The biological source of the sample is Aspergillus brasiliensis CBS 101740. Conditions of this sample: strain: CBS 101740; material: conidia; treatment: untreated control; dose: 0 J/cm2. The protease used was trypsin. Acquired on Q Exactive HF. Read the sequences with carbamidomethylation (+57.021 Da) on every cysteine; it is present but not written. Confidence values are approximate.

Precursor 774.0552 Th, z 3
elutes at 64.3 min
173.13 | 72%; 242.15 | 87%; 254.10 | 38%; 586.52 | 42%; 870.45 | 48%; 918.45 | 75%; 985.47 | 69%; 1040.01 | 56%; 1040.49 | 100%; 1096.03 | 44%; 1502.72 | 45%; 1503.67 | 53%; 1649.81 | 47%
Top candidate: LQGWSVFSTSNKDANVYFTR [0.90]
Modifications: none
Molecular formula: C105H154N28O32
Precursor error: +6.6 ppm
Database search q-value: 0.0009
Organism: Aspergillus brasiliensis
Order not shown by the fragments: L1-Q2, G3-W4, S5-F7, S8-K12, A14-R20
Assignments: 242.15 (b(2)); 870.45 (y(7)); 918.45 (y(16)++); 985.47 (y(8)); 1040.01 (y(18)++); 1502.72 (y(13))